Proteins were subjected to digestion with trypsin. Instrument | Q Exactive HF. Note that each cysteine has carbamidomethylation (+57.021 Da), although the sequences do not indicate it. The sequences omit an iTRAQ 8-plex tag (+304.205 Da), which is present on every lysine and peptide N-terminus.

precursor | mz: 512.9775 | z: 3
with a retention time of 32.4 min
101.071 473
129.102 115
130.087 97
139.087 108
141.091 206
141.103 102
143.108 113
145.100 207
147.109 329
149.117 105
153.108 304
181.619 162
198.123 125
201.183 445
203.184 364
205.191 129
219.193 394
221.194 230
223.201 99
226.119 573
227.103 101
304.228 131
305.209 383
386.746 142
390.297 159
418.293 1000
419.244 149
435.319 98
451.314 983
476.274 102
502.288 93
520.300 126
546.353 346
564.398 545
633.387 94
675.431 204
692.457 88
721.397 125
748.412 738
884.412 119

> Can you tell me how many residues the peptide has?
8 residues in total.

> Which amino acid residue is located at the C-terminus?
Lysine, written K.

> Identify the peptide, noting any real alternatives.
1. LQSDPQLK 99%

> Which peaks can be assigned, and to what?
mz,ion
451.31,y1
564.40,y2
692.46,y3
418.29,b1
546.35,b2
633.39,b3
748.41,b4
675.43,y3-NH3
386.75,y4-NH3++
390.30,a1
198.12,int PQ-CO
226.12,int PQ
101.07,immonium Q
305.21,whole tag

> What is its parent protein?
N-acyl-aliphatic-L-amino acid amidohydrolase (A0A8C2P5E9), residues 287 to 294 (not unique: other genes encoding it, 5).

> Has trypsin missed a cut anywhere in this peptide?
It has none.

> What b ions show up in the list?
b1, b2, b3 and b4.